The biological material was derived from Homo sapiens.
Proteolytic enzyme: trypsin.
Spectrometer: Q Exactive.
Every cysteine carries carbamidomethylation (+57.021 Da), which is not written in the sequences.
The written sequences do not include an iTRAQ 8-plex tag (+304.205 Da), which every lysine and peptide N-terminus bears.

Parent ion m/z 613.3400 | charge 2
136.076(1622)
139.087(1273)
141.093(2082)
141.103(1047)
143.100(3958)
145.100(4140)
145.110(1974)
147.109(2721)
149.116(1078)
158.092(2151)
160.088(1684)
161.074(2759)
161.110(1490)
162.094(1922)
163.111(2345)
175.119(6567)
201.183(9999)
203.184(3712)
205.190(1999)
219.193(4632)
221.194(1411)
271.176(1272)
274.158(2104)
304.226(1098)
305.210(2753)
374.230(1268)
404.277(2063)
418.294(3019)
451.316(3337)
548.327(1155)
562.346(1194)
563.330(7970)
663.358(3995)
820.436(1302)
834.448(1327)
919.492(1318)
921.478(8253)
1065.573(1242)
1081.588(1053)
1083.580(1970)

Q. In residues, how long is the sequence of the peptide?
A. 8 amino acid residues.

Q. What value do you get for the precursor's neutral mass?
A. 1224.665 Da, calculated as (m/z − 1.00728) × 2.

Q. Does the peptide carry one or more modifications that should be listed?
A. No, none.

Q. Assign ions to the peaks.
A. y1 +R (175.12), y4 +FQL (563.33), y7 +GVD (834.45), b4 (663.36), y1-17 (158.09), y2-17 (271.18)

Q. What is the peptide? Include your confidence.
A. {"SGVDFQLR": 0.98}